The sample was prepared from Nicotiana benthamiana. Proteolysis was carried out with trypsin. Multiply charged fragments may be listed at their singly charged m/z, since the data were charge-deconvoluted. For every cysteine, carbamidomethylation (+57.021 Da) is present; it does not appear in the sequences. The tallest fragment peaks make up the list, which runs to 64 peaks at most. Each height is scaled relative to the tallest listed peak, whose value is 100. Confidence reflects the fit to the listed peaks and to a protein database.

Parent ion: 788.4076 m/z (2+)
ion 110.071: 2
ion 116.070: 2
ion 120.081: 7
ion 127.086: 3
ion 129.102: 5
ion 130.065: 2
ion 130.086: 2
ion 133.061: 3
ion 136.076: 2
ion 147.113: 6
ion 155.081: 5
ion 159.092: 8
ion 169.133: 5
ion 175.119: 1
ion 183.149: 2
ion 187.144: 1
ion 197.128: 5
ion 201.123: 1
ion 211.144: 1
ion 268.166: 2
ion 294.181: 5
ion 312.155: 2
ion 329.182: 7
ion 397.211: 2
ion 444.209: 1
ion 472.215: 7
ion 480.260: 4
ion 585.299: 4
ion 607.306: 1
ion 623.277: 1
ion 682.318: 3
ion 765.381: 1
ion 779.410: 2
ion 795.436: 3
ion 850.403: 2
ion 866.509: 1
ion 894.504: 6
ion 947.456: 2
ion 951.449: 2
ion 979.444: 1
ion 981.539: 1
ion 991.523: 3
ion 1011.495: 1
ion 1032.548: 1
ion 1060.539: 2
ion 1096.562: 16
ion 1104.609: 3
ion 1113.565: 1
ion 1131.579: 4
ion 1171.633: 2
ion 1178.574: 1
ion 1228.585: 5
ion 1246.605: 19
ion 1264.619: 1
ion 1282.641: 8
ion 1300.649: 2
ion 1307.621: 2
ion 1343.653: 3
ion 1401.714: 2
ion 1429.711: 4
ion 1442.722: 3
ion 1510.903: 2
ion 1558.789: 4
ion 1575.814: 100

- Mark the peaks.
  147.113: y1 +K
294.181: y2 +F
480.260: y3 +W
682.318: y5 +SD
991.523: y8 +PLV
1104.609: y9 +I
472.215: b4
585.299: b5 +I
795.436: b7 +PL
894.504: b8 +V
981.539: b9 +S
1096.562: b10 +D
1282.641: b11 +W
1429.711: b12 +F
129.102: y1-H2O
130.086: y1-NH3
1401.714: y12-H2O
866.509: a8
779.410: parent-H2O²⁺
1575.814: parent
120.081: imm. F
159.092: imm. W

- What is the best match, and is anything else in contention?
  RAEDIPLVSDWFK
Confidence in the match: 90%
Other contenders: none close